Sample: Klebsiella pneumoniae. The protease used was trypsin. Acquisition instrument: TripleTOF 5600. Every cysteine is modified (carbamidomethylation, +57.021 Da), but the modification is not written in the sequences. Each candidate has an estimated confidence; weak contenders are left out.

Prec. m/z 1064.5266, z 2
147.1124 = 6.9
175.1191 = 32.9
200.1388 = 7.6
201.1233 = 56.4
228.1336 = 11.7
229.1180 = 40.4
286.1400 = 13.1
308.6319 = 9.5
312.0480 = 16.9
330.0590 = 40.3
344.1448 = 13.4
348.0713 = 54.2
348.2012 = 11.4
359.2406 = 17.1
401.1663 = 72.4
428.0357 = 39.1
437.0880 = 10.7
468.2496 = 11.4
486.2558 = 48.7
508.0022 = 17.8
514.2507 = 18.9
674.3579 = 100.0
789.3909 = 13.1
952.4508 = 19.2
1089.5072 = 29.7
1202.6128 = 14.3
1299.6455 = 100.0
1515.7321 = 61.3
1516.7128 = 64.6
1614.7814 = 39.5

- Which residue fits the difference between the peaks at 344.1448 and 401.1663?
  The observed gap, 57.0215, agrees with the residue mass of glycine (G), 57.0215.

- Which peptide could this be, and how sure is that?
  DLDGIVSEPLHYDWEALR
Confidence in the match: 0.99
Other contenders: nothing close

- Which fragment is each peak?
  y1 (175.12), y3 (359.24), y5 (674.36), y6 (789.39), y7 (952.45), y8 (1089.51), y10 (1299.65), y12 (1515.73), y13 (1614.78), b2 (229.12), b3 (344.14), b4 (401.17), b5 (514.25), a2 (201.12), a5 (486.26), internal LDG (286.14), internal PLH (348.20)